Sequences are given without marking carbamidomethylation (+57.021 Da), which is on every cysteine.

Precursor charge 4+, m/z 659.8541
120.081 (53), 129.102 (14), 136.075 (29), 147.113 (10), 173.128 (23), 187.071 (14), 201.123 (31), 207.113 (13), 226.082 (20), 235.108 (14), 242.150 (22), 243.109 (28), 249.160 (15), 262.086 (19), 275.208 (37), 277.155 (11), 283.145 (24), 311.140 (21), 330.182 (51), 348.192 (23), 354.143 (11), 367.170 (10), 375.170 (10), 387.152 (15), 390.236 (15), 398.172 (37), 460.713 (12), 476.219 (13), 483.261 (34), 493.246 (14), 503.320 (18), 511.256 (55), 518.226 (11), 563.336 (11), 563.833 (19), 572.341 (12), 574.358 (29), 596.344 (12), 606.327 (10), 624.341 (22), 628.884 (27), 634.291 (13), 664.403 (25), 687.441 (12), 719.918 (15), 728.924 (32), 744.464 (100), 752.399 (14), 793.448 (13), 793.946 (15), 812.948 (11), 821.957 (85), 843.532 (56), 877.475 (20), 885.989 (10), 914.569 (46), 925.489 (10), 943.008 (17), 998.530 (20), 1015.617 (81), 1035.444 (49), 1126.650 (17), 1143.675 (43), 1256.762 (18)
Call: ISFYIQNQGEEALQTAVGLALDKK
Assignment confidence: 99%
Other contenders: nothing close
Mods: none
Molecular formula: C118H190N30O38
Precursor mass error: +0.6 ppm
Cleavages seen: 22 of 23
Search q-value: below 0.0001
Measured neutral mass: 2635.387 Da
Order not fixed by the main ion series: I1-S2
Peaks accounted for:
imm(F)	120.081
y1-18	129.102
imm(Y)	136.075
y1	147.113
a2	173.128
GE internal	187.071
b2	201.123
SF-28 internal	207.113
SF internal	235.108
IQ internal	242.150
QN internal	243.109
YI-28 internal	249.160
y2	275.208
YI internal	277.155
FY-28 internal	283.145
FY internal	311.140
b3-18	330.182
b3	348.192
GEEA internal	387.152
y3	390.236
SFY internal	398.172
a4	483.261
b4-18	493.246
y4	503.320
b4	511.256
y11-18(2+)	563.336
y11-17(2+)	563.833
y11(2+)	572.341
y5	574.358
a5	596.344
b5-18	606.327
b5	624.341
y12(2+)	628.884
y13(2+)	664.403
y6	687.441
y14-18(2+)	719.918
y14(2+)	728.924
y7	744.464
b6	752.399
y15(2+)	793.448
y15(2+) isotope	793.946
y16-18(2+)	812.948
y16(2+)	821.957
y8	843.532
y17-17(2+)	877.475
y17(2+)	885.989
y9	914.569
y18(2+)	943.008
y19-17(2+)	998.530
y10	1015.617
y11-17	1126.650
y11	1143.675
y12	1256.762

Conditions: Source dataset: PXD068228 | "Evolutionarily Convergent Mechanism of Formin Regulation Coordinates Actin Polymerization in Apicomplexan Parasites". The specimen is from Toxoplasma gondii ME49. Sample details: strain: ME49; extract: in-gel tryptic digest. Proteolytic enzyme: trypsin. Mass spectrometer used: Orbitrap Eclipse.